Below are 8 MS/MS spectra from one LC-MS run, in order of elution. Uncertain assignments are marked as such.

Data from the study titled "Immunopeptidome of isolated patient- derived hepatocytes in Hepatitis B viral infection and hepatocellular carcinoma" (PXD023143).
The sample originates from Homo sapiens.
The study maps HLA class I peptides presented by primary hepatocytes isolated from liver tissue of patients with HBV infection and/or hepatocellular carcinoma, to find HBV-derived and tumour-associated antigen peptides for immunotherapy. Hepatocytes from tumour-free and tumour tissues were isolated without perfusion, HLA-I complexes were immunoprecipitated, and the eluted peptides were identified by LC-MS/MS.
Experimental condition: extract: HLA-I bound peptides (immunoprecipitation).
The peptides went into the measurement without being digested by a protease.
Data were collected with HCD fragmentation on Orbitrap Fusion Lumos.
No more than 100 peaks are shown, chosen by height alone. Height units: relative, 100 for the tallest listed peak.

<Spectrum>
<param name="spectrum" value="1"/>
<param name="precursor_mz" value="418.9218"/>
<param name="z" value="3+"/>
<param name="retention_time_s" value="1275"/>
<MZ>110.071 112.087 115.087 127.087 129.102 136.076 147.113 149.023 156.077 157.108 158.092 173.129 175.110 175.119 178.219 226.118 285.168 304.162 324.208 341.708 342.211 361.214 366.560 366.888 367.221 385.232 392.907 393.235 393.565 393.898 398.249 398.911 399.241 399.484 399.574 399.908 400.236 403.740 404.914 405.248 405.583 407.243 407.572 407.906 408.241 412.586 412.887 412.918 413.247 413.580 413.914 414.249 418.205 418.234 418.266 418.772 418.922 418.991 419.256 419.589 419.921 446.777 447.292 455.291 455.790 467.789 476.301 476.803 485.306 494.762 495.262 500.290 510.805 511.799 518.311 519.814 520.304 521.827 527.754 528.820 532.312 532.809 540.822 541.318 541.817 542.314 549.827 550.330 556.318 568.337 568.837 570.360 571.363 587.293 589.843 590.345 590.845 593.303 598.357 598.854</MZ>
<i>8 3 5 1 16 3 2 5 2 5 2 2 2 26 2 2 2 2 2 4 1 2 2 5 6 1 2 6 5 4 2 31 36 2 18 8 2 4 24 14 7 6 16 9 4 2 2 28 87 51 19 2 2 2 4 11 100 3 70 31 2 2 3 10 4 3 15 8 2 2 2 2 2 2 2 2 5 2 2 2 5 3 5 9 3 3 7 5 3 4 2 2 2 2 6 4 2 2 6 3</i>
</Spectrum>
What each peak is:
mz,ion
418.92,precursor+++
413.25,precursor-NH3+++
419.26,precursor+++ isotope
413.58,precursor-NH3+++ isotope
419.59,precursor+++ 2nd isotope
412.92,precursor-H2O+++
175.12,y1
413.91,precursor-NH3+++ 2nd isotope
476.30,b7++
541.32,y8-NH3++
476.80,b7++ isotope
549.83,y8++
367.22,y8+++ isotope
540.82,b8++
366.89,y8+++
532.31,b8-NH3++
157.11,y1-H2O
550.33,y8++ isotope
341.71,b5++
112.09,imm(R-NH3)
541.82,y8-NH3++ isotope
532.81,b8-NH3++ isotope
556.32,y4-NH3
467.79,b7-NH3++
542.31,y8-NH3++ 2nd isotope
414.25,precursor-NH3+++ 3rd isotope
419.92,precursor+++ 3rd isotope
398.25,b6++
304.16,y2
285.17,b2
158.09,y1-NH3
385.23,a3
342.21,b5++ isotope
Sequence: RQQLRLRER, probability 98%
Monoisotopic mass: 1253.7429 Da
Intensity explained: 59%

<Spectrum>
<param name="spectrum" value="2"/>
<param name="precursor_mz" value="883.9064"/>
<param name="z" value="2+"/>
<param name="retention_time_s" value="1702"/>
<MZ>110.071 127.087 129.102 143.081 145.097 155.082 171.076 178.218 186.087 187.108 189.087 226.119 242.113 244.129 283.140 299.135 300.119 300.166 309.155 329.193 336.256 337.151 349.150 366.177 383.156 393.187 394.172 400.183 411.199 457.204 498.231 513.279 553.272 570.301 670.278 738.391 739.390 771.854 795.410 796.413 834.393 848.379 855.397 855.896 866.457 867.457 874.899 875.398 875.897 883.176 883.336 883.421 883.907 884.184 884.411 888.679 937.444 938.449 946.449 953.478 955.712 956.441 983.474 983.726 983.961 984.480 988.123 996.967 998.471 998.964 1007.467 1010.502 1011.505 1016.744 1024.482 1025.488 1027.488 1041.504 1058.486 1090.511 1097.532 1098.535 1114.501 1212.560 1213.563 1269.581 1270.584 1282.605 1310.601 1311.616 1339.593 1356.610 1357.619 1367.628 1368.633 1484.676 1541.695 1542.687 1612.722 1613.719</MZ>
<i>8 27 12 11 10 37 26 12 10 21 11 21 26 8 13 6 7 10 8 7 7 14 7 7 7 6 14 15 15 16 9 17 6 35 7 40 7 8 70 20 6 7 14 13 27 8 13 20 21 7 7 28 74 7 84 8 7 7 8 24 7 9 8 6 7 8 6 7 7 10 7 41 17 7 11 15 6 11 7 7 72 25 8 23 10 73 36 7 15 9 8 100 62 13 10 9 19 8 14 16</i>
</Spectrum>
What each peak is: none made
Sequence: unidentified

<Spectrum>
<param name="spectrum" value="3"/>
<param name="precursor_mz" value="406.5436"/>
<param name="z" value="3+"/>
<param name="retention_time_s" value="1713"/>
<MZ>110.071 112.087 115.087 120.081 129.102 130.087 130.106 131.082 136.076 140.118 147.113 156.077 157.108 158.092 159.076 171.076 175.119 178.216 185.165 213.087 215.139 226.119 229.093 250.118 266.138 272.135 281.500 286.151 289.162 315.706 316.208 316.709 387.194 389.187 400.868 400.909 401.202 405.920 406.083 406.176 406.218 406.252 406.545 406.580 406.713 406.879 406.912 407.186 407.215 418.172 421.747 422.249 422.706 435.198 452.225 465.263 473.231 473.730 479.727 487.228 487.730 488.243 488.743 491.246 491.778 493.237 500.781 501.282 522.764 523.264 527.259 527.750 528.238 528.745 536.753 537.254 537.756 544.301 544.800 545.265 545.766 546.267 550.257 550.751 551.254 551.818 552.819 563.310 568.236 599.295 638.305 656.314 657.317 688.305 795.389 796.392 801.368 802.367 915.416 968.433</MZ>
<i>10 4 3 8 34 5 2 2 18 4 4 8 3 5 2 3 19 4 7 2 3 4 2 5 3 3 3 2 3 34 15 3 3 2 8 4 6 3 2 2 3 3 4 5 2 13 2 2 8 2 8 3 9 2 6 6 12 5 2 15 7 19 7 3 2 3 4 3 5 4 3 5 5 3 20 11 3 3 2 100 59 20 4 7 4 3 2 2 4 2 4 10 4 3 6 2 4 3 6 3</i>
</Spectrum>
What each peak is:
mz,ion
545.27,y8++
545.77,y8++ isotope
536.75,y8-NH3++
546.27,y8++ 2nd isotope
488.24,y7++
175.12,y1
136.08,imm(Y)
537.25,y8-NH3++ isotope
656.31,y5
400.87,precursor-NH3+++
120.08,imm(F)
488.74,y7++ isotope
795.39,y6-NH3
452.23,y3
401.20,precursor-NH3+++ isotope
158.09,y1-NH3
657.32,y5 isotope
406.55,precursor+++
226.12,b2-NH3
112.09,imm(R-NH3)
537.76,y8-NH3++ 2nd isotope
272.14,y2-NH3
544.30,b4-H2O
157.11,y1-H2O
289.16,y2
479.73,y7-NH3++
599.30,y4
435.20,y3-NH3
796.39,y6-NH3 isotope
Sequence: KNYRGFYNR, probability 99%
Monoisotopic mass: 1216.6101 Da
Intensity explained: 49%

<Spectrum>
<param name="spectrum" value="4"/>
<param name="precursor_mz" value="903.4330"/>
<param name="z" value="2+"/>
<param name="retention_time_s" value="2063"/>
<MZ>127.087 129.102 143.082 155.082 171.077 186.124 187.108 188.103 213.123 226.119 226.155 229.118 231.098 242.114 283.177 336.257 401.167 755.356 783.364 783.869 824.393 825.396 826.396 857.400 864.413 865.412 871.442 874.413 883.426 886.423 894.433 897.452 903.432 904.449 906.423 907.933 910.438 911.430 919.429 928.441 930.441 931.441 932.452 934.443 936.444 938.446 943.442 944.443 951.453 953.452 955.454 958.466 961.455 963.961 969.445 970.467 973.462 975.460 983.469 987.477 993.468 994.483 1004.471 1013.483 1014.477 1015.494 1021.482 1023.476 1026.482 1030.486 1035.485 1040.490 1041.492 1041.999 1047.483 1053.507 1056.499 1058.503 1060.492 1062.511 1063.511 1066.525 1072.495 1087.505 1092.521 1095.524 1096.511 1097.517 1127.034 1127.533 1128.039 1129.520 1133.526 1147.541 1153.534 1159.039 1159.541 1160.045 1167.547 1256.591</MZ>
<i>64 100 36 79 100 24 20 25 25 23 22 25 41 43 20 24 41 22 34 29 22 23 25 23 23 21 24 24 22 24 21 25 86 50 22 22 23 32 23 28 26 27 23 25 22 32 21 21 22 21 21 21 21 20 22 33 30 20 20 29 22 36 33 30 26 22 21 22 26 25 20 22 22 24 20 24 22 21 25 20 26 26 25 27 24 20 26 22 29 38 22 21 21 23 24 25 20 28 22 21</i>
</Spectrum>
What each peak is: none made
Sequence: not identified

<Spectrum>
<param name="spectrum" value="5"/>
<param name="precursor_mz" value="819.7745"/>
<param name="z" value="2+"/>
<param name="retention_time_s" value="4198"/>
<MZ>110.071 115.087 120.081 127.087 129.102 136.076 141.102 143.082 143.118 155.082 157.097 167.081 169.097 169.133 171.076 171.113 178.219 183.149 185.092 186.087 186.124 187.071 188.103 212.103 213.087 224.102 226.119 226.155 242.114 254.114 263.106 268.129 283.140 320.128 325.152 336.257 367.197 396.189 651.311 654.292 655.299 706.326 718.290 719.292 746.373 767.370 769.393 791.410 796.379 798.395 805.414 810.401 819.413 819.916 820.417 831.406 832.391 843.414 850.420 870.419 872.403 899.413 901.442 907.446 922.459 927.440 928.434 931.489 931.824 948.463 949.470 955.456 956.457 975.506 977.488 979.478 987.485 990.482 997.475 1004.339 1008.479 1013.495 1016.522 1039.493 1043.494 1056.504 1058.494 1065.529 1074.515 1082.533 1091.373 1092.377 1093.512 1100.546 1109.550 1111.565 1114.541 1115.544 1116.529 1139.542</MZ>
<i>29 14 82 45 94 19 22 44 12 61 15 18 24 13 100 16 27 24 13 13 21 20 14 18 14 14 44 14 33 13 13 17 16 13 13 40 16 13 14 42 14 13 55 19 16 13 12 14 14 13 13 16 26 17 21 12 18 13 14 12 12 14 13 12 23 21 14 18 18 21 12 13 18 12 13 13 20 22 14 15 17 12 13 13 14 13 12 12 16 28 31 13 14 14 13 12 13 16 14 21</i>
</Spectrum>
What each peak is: none made
Sequence: no reliable match

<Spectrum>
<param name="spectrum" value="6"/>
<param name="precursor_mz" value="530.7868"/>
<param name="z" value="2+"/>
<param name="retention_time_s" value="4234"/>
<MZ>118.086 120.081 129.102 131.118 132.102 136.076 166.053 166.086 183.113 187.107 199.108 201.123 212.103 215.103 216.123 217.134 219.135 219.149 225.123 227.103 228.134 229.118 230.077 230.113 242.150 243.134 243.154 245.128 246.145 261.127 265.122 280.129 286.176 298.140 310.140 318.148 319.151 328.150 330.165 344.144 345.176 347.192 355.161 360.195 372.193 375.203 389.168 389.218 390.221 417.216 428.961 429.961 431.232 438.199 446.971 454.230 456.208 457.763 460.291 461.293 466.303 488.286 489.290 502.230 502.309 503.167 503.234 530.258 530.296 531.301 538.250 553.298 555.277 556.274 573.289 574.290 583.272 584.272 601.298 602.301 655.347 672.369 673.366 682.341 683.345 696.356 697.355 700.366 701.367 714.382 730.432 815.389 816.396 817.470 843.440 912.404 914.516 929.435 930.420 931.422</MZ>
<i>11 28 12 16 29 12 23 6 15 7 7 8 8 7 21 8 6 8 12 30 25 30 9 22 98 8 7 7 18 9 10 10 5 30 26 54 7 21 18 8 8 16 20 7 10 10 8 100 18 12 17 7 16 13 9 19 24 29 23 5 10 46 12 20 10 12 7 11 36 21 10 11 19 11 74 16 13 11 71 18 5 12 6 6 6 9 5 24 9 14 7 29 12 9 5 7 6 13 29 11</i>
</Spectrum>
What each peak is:
mz,ion
389.22,b3
242.15,b2
573.29,y5
488.29,b4
229.12,y2-NH3
120.08,imm(F)
310.14,internal PET-H2O
228.13,y2-H2O
456.21,internal PETQ
460.29,a4
328.15,internal PET
555.28,y5-H2O
246.15,y2
390.22,b3 isotope
330.17,y3-NH3
574.29,y5 isotope
347.19,y3
714.38,b6
225.12,b2-NH3
489.29,b4 isotope
118.09,y1
372.19,b3-NH3
375.20,internal QFV
243.15,b2 isotope
461.29,a4 isotope
Sequence: LQFVPETQV, probability 99%
Monoisotopic mass: 1059.5601 Da
Intensity explained: 39%

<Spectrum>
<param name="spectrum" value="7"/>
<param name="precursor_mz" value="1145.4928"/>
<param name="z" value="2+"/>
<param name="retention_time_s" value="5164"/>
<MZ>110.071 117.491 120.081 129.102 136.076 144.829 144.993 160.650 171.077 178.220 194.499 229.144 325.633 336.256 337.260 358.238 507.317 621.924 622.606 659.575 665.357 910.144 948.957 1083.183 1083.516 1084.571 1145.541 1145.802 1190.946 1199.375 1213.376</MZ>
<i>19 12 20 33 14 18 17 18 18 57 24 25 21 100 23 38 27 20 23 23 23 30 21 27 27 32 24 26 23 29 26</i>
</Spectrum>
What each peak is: none made
Sequence: not identified

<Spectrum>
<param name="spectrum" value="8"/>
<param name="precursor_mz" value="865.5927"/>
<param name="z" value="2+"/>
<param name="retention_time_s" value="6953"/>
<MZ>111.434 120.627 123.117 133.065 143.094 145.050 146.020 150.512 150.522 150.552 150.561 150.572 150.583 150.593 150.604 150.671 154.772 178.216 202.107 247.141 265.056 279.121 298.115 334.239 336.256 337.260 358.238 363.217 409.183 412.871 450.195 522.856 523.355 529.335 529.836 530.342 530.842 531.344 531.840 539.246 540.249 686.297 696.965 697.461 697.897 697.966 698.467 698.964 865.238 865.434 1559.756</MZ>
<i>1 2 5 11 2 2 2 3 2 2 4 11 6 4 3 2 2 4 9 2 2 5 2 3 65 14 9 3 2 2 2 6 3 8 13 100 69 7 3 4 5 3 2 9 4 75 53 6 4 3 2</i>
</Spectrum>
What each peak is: none made
Sequence: no confident match